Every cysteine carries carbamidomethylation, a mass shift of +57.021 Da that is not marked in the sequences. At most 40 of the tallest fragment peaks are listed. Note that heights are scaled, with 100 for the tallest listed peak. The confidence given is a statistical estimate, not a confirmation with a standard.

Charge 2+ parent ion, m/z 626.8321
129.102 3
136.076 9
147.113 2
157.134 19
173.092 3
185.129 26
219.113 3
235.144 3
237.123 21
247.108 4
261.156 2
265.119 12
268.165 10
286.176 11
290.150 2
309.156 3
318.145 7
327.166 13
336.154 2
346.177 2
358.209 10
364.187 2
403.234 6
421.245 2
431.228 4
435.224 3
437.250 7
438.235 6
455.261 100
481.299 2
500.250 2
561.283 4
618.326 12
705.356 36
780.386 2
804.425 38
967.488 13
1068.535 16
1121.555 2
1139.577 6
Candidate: IATYVSYPPNK
Confidence: near certain
Chemical formula: C59H89N13O17
Matched intensity: 92%
Bond coverage: 10 of 10
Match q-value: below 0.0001
Precursor neutral mass: 1251.650 Da
Ions assigned: 129.102 (y1-H2O), 136.076 (Y immonium), 147.113 (y1), 157.134 (a2), 173.092 (int(AT)), 185.129 (b2), 237.123 (int(TY-CO)), 247.108 (int(TY-H2O)), 261.156 (y2), 265.119 (int(TY)), 268.165 (b3-H2O), 286.176 (b3), 309.156 (int(PPN)), 318.145 (int(ATY-H2O)), 336.154 (int(ATY)), 346.177 (int(TYV-H2O)), 358.209 (y3), 364.187 (int(TYV)), 431.228 (b4-H2O), 435.224 (int(ATYV)), 437.250 (y4-H2O), 438.235 (y4-NH3), 455.261 (y4), 561.283 (y10-H2O++), 618.326 (y5), 705.356 (y6), 780.386 (b7-H2O), 804.425 (y7), 967.488 (y8), 1068.535 (y9), 1121.555 (y10-H2O), 1139.577 (y10)

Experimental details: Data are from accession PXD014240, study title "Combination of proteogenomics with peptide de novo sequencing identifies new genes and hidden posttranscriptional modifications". The sample under study is from Sordaria macrospora. Conditions of this sample: strain: R19027 (wild type); genotype: wild type; genome: PRJNA391581; material: mycelium; time: 7 days; medium: BMM liquid medium; method: trypsin digestion, pH 8. Digestion was done with trypsin.